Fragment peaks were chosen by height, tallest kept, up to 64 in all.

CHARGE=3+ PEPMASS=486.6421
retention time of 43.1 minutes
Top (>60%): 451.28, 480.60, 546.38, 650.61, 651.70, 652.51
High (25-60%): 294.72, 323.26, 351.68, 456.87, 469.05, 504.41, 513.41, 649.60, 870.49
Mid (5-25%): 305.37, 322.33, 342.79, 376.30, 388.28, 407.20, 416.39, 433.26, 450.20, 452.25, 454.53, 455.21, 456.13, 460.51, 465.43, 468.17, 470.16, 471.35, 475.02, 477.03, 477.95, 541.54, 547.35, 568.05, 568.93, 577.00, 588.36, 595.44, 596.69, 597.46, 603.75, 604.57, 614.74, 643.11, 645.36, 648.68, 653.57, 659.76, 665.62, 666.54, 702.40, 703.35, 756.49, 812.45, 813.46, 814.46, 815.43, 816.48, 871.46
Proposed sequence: [TMTpro]-AGLPLGGHK[TMTpro] 99%
Modified residues: a TMTpro tag on the N-terminus and a TMTpro tag on K9; Calculated mass: 1456.9011 Da; Precursor error: +2.3 ppm; Matched intensity: 50%; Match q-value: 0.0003; Protein match: Formin-1 (FMN1, Q68DA7); Location: 460-468; Organism: Homo sapiens; Order not fixed by the main ion series: none
Peak labels:
ion	m/z
y1 +K[TMTpro]	451.28
y2 +H	588.36
y2²⁺	294.72
y3 +G	645.36
y3²⁺	323.26
y4 +G	702.40
y4²⁺	351.68
y5 +L	815.43
y6²⁺ +P	456.87
y7²⁺ +L	513.41
b1 +[TMTpro]-A	376.30
b2 +G	433.26
b3 +L	546.38
b4²⁺ +P	322.33
b5 +L	756.49
b6 +G	813.46
b6²⁺	407.20
b7 +G	870.49
b8²⁺ +H	504.41
precursor-H2O³⁺	480.60
y1 isotope	452.25
b3 isotope	547.35
y4 isotope	703.35
b6 isotope	814.46
b7 isotope	871.46

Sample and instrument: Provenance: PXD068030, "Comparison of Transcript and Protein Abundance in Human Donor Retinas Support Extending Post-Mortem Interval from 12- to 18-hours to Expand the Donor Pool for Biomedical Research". The analysed material came from Homo sapiens. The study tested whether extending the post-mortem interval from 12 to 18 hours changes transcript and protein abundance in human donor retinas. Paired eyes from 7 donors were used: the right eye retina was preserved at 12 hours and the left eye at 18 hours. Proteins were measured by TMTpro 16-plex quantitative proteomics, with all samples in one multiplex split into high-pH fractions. The sample: material: retina (macular punch inferior to fovea); mixed in multiplex: post-mortem interval 12 h and 18 h, 7 donors; fraction: high pH fraction 32% acetonitrile. Peptides were generated by digestion with trypsin. Spectra were acquired by CID fragmentation; the instrument was Orbitrap Eclipse. Fragments were measured at unit resolution, so match them within 0.5 m/z.